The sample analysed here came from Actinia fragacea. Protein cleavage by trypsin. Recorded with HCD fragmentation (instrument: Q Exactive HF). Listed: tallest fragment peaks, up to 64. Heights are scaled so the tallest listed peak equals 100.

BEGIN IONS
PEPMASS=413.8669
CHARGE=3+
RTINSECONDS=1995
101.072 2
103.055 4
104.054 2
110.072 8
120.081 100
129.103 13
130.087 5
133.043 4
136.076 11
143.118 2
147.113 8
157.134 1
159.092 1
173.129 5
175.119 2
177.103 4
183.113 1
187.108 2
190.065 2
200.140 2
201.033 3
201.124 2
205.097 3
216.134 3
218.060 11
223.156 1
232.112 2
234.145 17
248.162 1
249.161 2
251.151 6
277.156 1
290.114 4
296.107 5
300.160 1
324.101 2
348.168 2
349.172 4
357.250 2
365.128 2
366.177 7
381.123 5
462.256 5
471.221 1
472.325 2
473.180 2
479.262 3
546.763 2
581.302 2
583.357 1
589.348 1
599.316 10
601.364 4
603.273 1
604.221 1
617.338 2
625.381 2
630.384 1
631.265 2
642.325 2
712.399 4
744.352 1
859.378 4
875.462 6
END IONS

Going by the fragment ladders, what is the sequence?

At charge 3+, a precursor m/z of 413.8669 gives a neutral mass of 1238.579 Da.

Take water plus a proton (19.018) as the start and read the y series from the C-terminus:
y1 147.113: +128.095 = K
y2 234.145: +87.032 = S
y3 349.172: +115.027 = D
y4 462.256: +113.084 = L/I
y5 599.316: +137.060 = H
y6 712.399: +113.083 = L/I
y7 875.462: +163.063 = Y
Subtracting the last y ion from MH+: 364.12 = a gap (residues unknown)

Start at 1.007 (a proton) and follow the b series from the N-terminus:
b2 205.097: +204.090 = possibly F + G (order not shown)
b3 365.128: +160.031 = C(+57.02)

That gives [204.090 Da]C[Carbamidomethyl]YLHLDSK; these steps do not settle the rest. Leu and Ile weigh the same, so both are written L.

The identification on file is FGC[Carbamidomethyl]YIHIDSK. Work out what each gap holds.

FG accounts for the 204.090 gap (calc. 204.090).
The peptide's calculated mass is 1238.575 Da.

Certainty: confident
Peak identities:
110.07 imm(H)
120.08 imm(F)
129.10 y(1)-H2O
130.09 y(1)-NH3
133.04 imm(C(cam))
136.08 imm(Y)
147.11 y(1)
177.10 a(2)
190.07 internal GC[Carbamidomethyl]-CO
205.10 b(2)
216.13 y(2)-H2O
218.06 internal GC[Carbamidomethyl]
223.16 internal IH-CO
234.15 y(2)
249.16 internal YI-CO
251.15 internal IH
277.16 internal YI
296.11 internal C[Carbamidomethyl]Y-CO
300.16 y(5)++
324.10 internal C[Carbamidomethyl]Y
349.17 y(3)
365.13 b(3)
366.18 internal HID
381.12 internal GC[Carbamidomethyl]Y
462.26 y(4)
479.26 internal IHID
546.76 y(9)++
581.30 y(5)-H2O
599.32 y(5)
712.40 y(6)
875.46 y(7)